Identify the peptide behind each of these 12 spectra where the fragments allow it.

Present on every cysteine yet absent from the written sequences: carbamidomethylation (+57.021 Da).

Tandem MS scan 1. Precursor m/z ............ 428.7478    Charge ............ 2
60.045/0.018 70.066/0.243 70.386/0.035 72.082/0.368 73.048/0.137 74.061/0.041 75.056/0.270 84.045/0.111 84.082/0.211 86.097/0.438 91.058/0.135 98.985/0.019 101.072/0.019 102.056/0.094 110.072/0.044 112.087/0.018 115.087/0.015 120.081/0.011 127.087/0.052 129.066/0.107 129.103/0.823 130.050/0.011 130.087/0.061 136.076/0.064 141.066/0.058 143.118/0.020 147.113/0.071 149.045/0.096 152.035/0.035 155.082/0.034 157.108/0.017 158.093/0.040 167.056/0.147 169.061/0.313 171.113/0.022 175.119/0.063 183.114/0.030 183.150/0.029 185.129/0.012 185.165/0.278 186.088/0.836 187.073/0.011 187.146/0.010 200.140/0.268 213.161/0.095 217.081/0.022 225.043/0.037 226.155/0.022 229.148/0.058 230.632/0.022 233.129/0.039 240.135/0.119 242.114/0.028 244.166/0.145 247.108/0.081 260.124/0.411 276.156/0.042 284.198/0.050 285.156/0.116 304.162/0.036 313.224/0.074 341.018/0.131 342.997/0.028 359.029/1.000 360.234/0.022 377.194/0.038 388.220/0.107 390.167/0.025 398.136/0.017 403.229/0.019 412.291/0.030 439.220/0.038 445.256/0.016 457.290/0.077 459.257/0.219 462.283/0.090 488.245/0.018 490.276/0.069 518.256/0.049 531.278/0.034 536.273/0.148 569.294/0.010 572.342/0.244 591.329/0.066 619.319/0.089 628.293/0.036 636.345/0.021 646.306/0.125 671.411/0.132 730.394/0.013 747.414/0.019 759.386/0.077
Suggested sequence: GQVLAKPGS
Confidence: 99%
Bond coverage: 5 of 8; Termini: one end was not made by the enzyme; Order taken from the database: G1-Q2, P7-S9
Labelled peaks: 60.045: Imm-S, 70.066: Imm-P, 72.082: Imm-V, 84.045: Imm-Q-NH3, 84.082: Imm-K-NH3, 86.097: Imm-L/I, 101.072: Imm-Q, 158.093: a2+, 169.061: b2-NH3+, 186.088: b2+, 242.114: y3-H2O+, 260.124: y3+, 284.198: VLA internal, 285.156: b3+, 313.224: LAK internal, 388.220: y4+, 412.291: VLAK internal, 459.257: y5+, 572.342: y6+, 671.411: y7+

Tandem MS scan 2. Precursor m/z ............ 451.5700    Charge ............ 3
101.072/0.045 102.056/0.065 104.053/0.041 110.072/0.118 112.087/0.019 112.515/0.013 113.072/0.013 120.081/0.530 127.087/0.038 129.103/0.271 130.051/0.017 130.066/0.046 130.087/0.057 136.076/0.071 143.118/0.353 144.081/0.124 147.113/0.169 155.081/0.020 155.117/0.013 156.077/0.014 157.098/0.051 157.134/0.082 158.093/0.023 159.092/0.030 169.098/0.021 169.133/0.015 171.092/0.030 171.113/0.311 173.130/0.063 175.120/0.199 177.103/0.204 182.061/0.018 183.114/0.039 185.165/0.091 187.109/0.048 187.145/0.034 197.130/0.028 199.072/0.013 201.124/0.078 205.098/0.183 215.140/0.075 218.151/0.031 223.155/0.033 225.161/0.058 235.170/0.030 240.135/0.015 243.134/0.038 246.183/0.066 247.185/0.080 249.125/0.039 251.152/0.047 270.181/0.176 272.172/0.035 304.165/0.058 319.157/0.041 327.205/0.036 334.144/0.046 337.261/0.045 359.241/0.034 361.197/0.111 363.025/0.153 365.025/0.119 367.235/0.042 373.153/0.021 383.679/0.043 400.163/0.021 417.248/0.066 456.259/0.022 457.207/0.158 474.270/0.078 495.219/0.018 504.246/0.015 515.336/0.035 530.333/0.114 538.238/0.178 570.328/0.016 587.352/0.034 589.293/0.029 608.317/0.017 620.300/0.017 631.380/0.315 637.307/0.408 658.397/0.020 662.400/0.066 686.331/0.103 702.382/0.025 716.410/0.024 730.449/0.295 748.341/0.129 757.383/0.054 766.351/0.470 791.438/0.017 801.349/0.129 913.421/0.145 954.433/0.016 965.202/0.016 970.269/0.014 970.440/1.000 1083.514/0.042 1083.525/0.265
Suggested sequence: LGVLGFEVD(-h2o)HER
Confidence: 85%
Bond coverage: 9 of 11; Order taken from the database: L1-G2, D9-H10
Labelled peaks: 102.056: Imm-E, 110.072: Imm-H, 112.087: Imm-R-NH3, 120.081: Imm-F, 129.103: GV-CO internal, 143.118: a2+, 157.098: GV internal, 158.093: y1-NH3+, 171.113: b2+, 175.120: y1+, 177.103: GF-CO internal, 205.098: GF internal, 270.181: b3+, 304.165: y2+, 319.157: y5++, 327.205: GVLG internal, 383.679: y6++, 417.248: VLGF internal, 538.238: y4+, 587.352: b6+, 637.307: y5+, 748.341: y6-H2O+, 766.351: y6+, 913.421: y7+, 970.440: y8+, 1083.525: y9+

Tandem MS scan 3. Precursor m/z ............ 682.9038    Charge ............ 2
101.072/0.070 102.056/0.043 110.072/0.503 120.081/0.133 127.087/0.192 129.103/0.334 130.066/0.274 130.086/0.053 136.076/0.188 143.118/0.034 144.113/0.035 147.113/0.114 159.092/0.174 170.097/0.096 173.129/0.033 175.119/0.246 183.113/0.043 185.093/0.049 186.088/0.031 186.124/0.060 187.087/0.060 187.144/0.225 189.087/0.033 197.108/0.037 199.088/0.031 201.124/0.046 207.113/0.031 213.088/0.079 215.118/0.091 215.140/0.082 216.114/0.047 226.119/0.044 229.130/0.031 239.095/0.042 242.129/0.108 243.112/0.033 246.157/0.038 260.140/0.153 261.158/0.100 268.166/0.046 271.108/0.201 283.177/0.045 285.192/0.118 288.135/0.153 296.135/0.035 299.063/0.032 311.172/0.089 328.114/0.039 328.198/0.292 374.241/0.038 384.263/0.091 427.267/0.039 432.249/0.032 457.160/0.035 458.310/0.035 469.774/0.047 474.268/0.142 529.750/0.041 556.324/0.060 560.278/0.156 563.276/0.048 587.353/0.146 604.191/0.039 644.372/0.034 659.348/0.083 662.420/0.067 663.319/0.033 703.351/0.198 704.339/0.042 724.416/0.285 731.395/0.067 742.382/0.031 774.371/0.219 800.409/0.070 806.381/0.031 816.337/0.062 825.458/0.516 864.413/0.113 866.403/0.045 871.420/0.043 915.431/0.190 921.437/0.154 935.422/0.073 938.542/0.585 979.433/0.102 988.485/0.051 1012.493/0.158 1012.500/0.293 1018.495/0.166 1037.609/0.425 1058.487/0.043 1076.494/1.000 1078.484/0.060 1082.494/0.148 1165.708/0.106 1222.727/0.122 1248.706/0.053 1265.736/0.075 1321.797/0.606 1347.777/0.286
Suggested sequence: VGK(carb)VLTHLGLER
Confidence: 80%
Other contenders: (carb)-VGKVLTHLGLER (5%)
The peaks do not settle the modification site.
Labelled peaks, assuming the first: 102.056: Imm-E, 110.072: Imm-H, 129.103: a2+, 175.119: y1+, 311.172: b3-NH3+, 328.198: b3+, 384.263: K(carb)VL internal, 427.267: b4+, 469.774: y8++, 474.268: y4+, 587.353: y5+, 724.416: y6+, 825.458: y7+, 938.542: y8+, 1037.609: y9+, 1248.706: y11-NH3+, 1265.736: y11+

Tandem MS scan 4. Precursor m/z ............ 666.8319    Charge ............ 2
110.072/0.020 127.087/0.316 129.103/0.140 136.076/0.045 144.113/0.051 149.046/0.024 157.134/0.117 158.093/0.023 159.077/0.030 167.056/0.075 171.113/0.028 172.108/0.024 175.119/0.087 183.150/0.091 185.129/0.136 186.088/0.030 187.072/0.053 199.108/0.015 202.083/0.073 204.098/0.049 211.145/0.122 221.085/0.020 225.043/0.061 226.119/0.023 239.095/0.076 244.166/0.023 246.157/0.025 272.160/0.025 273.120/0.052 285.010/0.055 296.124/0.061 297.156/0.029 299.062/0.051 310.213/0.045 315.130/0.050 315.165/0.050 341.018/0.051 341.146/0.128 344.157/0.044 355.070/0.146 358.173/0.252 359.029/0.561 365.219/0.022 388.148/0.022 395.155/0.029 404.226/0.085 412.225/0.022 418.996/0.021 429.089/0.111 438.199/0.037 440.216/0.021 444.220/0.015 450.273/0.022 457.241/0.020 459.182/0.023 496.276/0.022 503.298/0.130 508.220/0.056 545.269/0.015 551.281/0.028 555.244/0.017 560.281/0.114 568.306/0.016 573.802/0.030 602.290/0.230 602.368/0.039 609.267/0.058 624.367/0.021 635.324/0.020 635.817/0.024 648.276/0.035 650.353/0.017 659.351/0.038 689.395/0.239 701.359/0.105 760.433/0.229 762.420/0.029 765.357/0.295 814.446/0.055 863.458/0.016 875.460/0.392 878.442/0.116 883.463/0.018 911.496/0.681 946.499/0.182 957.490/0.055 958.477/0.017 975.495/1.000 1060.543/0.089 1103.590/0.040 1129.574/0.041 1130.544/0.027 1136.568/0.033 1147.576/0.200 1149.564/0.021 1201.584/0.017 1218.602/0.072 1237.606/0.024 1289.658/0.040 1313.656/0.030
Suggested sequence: ADK(carb)PLVGTGM(ox)ER
Confidence: 85%
Bond coverage: 7 of 11; Order taken from the database: A1-D2, V6-G7, G9-E11
Labelled peaks: 158.093: y1-NH3+, 159.077: a2+, 175.119: y1+, 187.072: b2+, 310.213: PLV internal, 315.165: VGTG internal, 341.146: b3-NH3+, 358.173: b3+, 404.226: b8-H2O++, 438.199: b4-NH3+, 444.220: y4-CH4SO+, 508.220: y4+, 545.269: y5-CH4SO+, 551.281: b5-NH3+, 568.306: b5+, 573.802: y10++, 602.290: y6-CH4SO+, 609.267: y5+, 648.276: y6-H2O+, 650.353: b6-NH3+, 701.359: y7-CH4SO+, 765.357: y7+, 814.446: y8-CH4SO+, 878.442: y8+, 911.496: y9-CH4SO+, 957.490: y9-H2O+, 958.477: y9-NH3+, 975.495: y9+, 1129.574: y10-NH3+

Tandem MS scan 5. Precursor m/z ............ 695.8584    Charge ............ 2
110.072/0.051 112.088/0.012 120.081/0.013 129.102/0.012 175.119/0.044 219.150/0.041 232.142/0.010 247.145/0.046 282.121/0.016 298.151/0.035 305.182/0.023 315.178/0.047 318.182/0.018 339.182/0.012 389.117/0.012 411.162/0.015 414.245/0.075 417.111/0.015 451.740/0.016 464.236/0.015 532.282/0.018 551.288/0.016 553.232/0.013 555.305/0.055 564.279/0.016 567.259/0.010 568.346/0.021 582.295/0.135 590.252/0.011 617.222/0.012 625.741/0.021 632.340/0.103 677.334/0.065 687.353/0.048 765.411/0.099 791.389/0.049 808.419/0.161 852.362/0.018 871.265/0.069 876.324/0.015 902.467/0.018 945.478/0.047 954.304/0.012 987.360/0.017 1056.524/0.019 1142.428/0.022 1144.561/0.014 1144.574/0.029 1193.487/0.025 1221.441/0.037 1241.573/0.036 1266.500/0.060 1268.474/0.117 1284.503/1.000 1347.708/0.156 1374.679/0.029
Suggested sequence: FVAQHPNHK(carb)NR
Confidence: 80%
Labelled peaks: 110.072: Imm-H, 112.088: Imm-R-NH3, 120.081: Imm-F, 175.119: y1+, 219.150: a2+, 247.145: b2+, 318.182: b3+, 564.279: y9-NH3++, 687.353: p-NH3++, 791.389: y6-NH3+, 808.419: y6+, 945.478: y7+, 1144.574: y9+

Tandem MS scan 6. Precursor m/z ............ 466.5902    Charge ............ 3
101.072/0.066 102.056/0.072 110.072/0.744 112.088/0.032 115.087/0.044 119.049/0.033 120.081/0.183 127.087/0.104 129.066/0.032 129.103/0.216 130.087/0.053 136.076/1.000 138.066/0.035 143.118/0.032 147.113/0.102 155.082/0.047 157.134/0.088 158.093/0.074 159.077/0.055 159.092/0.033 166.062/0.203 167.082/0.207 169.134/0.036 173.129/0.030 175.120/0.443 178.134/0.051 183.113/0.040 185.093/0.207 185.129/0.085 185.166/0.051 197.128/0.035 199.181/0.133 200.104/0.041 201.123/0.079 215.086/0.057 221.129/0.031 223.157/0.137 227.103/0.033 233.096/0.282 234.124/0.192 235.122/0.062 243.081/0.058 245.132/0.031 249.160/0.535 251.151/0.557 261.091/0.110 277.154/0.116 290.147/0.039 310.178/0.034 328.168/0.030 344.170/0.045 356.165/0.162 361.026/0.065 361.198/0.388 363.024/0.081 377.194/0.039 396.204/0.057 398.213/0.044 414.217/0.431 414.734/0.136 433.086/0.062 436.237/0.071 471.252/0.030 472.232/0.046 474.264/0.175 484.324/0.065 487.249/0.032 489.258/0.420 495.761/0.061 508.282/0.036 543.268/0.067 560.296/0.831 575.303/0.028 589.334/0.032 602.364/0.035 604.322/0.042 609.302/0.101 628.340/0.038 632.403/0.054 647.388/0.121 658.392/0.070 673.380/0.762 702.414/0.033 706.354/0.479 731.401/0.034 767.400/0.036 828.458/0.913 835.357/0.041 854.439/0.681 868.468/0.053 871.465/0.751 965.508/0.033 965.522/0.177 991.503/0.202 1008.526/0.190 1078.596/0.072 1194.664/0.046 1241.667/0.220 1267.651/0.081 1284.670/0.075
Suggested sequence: unknown

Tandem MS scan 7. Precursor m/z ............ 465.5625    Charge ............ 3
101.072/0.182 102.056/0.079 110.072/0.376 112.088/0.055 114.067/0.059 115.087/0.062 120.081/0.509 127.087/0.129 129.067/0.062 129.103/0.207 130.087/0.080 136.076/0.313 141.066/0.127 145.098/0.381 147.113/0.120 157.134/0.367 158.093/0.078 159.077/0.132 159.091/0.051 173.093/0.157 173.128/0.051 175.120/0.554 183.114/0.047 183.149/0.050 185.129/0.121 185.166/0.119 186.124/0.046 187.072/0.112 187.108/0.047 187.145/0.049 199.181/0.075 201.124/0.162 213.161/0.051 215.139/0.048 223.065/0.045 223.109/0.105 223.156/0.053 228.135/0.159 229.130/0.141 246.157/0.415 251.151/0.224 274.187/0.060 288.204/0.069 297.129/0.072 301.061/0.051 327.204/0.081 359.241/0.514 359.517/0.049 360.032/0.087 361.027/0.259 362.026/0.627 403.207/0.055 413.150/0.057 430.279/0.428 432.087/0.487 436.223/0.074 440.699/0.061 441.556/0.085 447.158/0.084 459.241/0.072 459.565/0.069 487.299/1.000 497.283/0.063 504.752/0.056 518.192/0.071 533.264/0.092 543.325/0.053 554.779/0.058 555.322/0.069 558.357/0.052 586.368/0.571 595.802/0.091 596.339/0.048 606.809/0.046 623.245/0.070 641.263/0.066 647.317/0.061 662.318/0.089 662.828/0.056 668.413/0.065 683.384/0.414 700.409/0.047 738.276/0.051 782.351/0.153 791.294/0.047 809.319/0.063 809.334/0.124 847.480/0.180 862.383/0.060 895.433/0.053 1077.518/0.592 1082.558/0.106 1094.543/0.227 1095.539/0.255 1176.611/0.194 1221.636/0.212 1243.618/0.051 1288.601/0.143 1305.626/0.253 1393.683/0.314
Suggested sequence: none found

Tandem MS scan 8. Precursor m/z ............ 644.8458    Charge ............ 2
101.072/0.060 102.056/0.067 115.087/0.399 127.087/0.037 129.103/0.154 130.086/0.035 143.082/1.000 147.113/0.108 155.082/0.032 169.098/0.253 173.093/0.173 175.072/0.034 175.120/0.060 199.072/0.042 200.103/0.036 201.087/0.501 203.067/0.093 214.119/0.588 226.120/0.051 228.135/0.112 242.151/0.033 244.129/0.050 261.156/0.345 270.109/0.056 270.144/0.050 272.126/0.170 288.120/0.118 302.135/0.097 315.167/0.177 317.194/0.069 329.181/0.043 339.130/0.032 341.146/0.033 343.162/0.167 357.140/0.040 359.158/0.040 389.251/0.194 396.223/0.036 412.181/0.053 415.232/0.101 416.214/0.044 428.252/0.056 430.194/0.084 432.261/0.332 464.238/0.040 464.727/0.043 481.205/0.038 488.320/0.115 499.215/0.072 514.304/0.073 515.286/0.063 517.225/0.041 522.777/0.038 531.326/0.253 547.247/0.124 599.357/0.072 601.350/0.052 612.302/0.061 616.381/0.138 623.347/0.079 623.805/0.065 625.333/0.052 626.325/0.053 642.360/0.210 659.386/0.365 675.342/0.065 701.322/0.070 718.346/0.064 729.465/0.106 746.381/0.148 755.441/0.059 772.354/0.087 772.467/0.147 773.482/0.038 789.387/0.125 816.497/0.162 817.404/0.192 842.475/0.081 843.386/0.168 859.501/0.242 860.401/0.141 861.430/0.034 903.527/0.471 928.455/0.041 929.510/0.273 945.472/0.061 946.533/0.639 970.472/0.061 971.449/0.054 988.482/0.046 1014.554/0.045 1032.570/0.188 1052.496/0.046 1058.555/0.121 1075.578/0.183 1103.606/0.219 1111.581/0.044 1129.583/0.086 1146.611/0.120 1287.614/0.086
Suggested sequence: AAAESSIQVK(carb)NK
Confidence: 90%
Bond coverage: 10 of 11; Protein's organism: Enterobacter cloacae; Order taken from the database: none
Labelled peaks: 101.072: Imm-Q, 102.056: Imm-E, 115.087: a2+, 129.103: y1-H2O+, 130.086: y1-NH3+, 143.082: b2+, 147.113: y1+, 173.093: AE-CO internal, 175.072: SS internal, 201.087: AE internal, 214.119: b3+, 228.135: QV internal, 242.151: IQ internal, 244.129: y2-NH3+, 261.156: y2+, 270.109: AES-H2O internal, 272.126: AAE internal, 288.120: AES internal, 315.167: a4+, 329.181: SIQ internal, 343.162: b4+, 359.158: AAES internal, 412.181: b5-H2O+, 415.232: y3-NH3+, 416.214: SSIQ internal, 428.252: SIQV internal, 430.194: b5+, 432.261: y3+, 499.215: b6-H2O+, 514.304: y4-NH3+, 517.225: b6+, 531.326: y4+, 612.302: b7-H2O+, 642.360: y5-NH3+, 659.386: y5+, 755.441: y6-NH3+, 772.467: y6+, 842.475: y7-NH3+, 859.501: y7+, 929.510: y8-NH3+, 946.533: y8+, 1058.555: y9-NH3+, 1075.578: y9+, 1129.583: y10-NH3+, 1146.611: y10+

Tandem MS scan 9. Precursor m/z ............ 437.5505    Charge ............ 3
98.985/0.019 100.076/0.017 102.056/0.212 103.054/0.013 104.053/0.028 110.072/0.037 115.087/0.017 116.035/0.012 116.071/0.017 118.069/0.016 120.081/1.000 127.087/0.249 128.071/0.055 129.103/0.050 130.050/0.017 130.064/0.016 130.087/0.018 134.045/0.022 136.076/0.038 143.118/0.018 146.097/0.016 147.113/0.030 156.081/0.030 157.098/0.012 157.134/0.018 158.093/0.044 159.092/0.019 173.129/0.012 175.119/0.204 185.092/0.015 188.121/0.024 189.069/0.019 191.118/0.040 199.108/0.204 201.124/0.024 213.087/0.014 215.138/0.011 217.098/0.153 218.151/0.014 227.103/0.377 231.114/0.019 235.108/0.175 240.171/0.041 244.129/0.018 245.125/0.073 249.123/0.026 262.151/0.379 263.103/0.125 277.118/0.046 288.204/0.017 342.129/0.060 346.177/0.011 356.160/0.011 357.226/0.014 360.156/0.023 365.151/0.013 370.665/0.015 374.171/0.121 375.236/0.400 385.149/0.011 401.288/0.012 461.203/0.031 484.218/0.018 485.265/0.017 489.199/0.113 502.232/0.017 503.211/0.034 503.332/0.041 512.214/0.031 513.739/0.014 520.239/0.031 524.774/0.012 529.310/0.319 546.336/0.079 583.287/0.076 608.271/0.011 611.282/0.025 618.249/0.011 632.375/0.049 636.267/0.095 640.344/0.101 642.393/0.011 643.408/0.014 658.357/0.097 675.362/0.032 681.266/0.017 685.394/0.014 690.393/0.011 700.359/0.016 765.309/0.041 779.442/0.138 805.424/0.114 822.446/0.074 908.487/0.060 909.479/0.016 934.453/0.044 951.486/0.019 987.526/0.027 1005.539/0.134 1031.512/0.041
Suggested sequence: FDPEFEK(carb)ISR
Confidence: 90%
Bond coverage: 8 of 9; Order taken from the database: F1-D2
Labelled peaks: 102.056: Imm-E, 120.081: Imm-F, 158.093: y1-NH3+, 173.129: IS-CO internal, 175.119: y1+, 185.092: DP-CO internal, 188.121: y3++, 199.108: PE-CO internal, 201.124: IS internal, 213.087: DP internal, 227.103: PE internal, 235.108: a2+, 245.125: y2-NH3+, 249.123: EF-CO internal, 262.151: y2+, 263.103: b2+, 277.118: EF internal, 342.129: DPE internal, 356.160: PEF-H2O internal, 357.226: y3-H2O+, 360.156: b3+, 374.171: PEF internal, 375.236: y3+, 461.203: a4+, 489.199: b4+, 503.211: PEFE internal, 524.774: y8++, 529.310: y4-NH3+, 546.336: y4+, 608.271: a5+, 636.267: b5+, 658.357: y5-NH3+, 765.309: b6+, 805.424: y6-NH3+, 822.446: y6+, 951.486: y7+, 1031.512: y8-NH3+

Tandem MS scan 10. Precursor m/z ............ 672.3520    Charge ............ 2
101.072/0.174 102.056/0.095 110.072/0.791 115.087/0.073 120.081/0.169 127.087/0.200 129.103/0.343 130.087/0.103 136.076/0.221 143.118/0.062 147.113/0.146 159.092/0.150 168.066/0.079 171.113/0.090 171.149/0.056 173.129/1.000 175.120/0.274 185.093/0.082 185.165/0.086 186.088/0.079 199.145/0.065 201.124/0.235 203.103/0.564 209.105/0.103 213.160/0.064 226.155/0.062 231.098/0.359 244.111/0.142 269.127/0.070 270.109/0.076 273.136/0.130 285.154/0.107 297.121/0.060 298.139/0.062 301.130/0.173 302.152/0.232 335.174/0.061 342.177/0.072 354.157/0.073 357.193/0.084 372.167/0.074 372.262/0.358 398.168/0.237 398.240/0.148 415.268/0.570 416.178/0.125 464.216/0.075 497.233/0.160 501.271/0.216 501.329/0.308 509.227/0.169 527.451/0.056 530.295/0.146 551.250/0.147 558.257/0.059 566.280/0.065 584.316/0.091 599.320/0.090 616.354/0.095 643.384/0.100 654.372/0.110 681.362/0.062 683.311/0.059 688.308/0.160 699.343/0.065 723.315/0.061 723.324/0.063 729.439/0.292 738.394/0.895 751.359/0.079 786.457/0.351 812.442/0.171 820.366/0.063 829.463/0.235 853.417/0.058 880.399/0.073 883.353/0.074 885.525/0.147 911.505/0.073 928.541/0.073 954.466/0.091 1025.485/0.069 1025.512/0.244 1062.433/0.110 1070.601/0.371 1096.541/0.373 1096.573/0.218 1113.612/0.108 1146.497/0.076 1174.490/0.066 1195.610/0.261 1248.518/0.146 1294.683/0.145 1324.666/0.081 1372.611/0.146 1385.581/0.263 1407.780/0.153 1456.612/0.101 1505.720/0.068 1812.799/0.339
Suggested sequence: TEGGAVWLDPK(carb)K
Confidence: 90%
Bond coverage: 7 of 11; Protein's organism: Enterobacter cloacae; Order taken from the database: T1-E2, G3-A5, P10-K11
Labelled peaks: 102.056: Imm-E, 129.103: y1-H2O+, 130.087: y1-NH3+, 147.113: y1+, 159.092: Imm-W, 186.088: GGA internal, 203.103: a2+, 231.098: b2+, 270.109: b3-H2O+, 285.154: GGAV internal, 357.193: AVW internal, 398.168: b5-H2O+, 398.240: y3-NH3+, 415.268: y3+, 416.178: b5+, 497.233: b6-H2O+, 530.295: y4+, 643.384: y5+, 683.311: b7-H2O+, 812.442: y6-NH3+, 829.463: y6+, 911.505: y7-NH3+, 928.541: y7+, 1096.573: y10-NH3+, 1113.612: y10+

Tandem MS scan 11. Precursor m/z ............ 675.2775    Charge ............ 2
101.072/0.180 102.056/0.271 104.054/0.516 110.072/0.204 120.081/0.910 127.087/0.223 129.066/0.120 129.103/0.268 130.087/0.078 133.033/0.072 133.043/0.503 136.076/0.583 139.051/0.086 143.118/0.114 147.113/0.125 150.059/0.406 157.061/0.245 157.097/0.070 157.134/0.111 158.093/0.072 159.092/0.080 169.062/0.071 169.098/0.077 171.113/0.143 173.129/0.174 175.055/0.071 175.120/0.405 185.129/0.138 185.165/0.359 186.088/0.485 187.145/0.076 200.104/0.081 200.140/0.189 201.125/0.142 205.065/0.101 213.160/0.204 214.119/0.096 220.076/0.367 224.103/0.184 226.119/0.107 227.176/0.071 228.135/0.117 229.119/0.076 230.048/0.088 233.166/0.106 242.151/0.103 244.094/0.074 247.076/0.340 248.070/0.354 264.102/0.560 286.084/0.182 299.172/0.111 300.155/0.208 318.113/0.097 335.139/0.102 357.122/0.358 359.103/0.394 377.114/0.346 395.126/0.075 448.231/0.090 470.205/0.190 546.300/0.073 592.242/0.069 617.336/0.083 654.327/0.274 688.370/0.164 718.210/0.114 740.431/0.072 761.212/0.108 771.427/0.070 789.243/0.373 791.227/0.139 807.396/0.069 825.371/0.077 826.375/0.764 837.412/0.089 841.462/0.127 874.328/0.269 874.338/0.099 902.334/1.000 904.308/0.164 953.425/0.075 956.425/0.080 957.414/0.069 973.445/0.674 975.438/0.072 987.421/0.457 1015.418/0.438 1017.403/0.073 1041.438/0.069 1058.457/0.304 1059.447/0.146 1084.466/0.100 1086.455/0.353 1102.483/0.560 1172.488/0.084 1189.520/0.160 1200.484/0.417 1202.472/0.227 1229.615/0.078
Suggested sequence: CSEFGDAIIANM with a sodium ion in place of a proton (+21.982 Da) (unlocalised)
Confidence: 90%
Labelled peaks: 102.056: Imm-E, 104.054: Imm-M, 120.081: Imm-F, 133.043: a1+, 150.059: y1+, 157.134: AI-CO internal, 158.093: AN-CO internal, 185.129: AI internal, 186.088: AN internal, 220.076: a2+, 227.176: II internal, 247.076: y2-NH3+, 248.070: b2+, 264.102: y2+, 299.172: IAN internal, 318.113: y3-NH3+, 335.139: y3+, 359.103: b3-H2O+, 377.114: b3+, 718.210: b6+, 789.243: b7+, 826.375: y8+, 874.338: a8+, 902.334: b8+, 956.425: y9-NH3+, 973.445: y9+, 987.421: a9+, 1015.418: b9+, 1058.457: a10+, 1084.466: y10-H2O+, 1086.455: b10+, 1102.483: y10+, 1172.488: y11-NH3+, 1189.520: y11+

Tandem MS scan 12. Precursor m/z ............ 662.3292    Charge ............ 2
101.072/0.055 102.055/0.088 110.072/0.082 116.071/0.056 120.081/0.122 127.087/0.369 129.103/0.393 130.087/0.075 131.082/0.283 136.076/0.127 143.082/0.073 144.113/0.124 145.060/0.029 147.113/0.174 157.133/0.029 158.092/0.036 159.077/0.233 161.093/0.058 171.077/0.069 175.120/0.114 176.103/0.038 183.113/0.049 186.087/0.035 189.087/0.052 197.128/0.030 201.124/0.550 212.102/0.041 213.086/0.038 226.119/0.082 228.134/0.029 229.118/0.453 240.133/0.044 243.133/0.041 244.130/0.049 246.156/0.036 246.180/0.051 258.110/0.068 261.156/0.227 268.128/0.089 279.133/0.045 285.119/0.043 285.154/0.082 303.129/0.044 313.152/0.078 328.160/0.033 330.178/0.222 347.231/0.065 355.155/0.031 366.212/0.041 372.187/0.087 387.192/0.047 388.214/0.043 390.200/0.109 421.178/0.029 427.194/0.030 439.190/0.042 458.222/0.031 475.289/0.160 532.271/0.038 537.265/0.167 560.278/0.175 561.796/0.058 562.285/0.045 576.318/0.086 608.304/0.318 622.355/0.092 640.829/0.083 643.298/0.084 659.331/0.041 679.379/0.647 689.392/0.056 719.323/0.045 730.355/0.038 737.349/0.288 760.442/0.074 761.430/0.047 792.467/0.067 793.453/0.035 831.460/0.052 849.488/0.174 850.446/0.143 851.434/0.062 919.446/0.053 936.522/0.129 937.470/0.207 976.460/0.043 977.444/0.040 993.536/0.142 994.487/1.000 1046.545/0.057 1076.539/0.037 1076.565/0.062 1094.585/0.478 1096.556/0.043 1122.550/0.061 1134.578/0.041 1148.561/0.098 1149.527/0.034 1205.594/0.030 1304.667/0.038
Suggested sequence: SAK(carb)GSLEAFENK
Confidence: 90%
Bond coverage: 9 of 11; Protein's organism: Enterobacter cloacae; Order taken from the database: S1-A2, S5-L6
Labelled peaks: 102.055: Imm-E, 120.081: Imm-F, 129.103: y1-H2O+, 130.087: y1-NH3+, 131.082: a2+, 147.113: y1+, 159.077: b2+, 244.130: y2-NH3+, 261.156: y2+, 285.154: b6-H2O++, 313.152: b3-NH3+, 330.178: b3+, 372.187: y3-H2O+, 390.200: y3+, 537.265: y4+, 608.304: y5+, 737.349: y6+, 919.446: y8-H2O+, 937.470: y8+, 994.487: y9+, 1148.561: y10-NH3+

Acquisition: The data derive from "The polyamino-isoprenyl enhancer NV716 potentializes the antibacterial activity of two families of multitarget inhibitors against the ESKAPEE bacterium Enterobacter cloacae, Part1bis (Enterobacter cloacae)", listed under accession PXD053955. Organism of origin: Enterobacter cloacae. Digestion enzyme: trypsin. Acquisition instrument: Q Exactive Plus. Processing: isotope clusters collapsed and converted to charge 1; other peaks left as measured.